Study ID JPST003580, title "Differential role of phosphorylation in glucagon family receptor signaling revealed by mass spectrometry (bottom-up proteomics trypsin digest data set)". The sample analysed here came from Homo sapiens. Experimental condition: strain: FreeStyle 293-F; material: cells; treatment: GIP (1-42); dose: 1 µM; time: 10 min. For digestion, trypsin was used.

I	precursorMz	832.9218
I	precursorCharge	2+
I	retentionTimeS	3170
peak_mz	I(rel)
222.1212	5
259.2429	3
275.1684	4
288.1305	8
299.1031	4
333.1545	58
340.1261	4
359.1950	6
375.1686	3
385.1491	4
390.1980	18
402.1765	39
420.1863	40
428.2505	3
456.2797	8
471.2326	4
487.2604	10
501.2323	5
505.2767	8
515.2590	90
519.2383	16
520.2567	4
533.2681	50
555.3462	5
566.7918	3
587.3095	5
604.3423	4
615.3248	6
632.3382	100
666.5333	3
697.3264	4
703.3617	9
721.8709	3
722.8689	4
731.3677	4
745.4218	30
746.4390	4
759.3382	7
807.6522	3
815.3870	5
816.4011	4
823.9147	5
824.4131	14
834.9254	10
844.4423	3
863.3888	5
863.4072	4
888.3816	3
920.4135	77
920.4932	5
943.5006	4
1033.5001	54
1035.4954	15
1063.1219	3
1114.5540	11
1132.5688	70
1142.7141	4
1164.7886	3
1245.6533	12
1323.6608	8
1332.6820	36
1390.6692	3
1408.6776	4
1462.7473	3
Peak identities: {"275.17": "y2 +QK", "390.20": "y3 +D", "519.24": "y4 +E", "703.36": "y6 +AL", "863.39": "y7 +C(+57.02)", "920.41": "y8 +G", "1132.57": "y10 +VI", "566.79": "y10²⁺", "1245.65": "y11 +I", "1332.68": "y12 +S", "333.15": "b2 +(+57.02)-FQ", "420.19": "b3 +S", "533.27": "b4 +I", "632.34": "b5 +V", "745.42": "b6 +I", "1033.50": "b9 +GC(+57.02)A", "1390.67": "b12 +LED", "501.23": "y4-H2O", "1114.55": "y10-H2O", "721.87": "y13-H2O²⁺", "402.18": "b3-H2O", "515.26": "b4-H2O", "505.28": "a4", "604.34": "a5", "823.91": "parent-H2O²⁺", "824.41": "parent-NH3²⁺", "428.25": "internal QSIV"}
Likeliest peptide: (+57.02)-FQSIVIGC(+57.02)ALEDQK, probability 0.75; alternatively other, probability 0.25
Precursor neutral mass: 1663.829 Da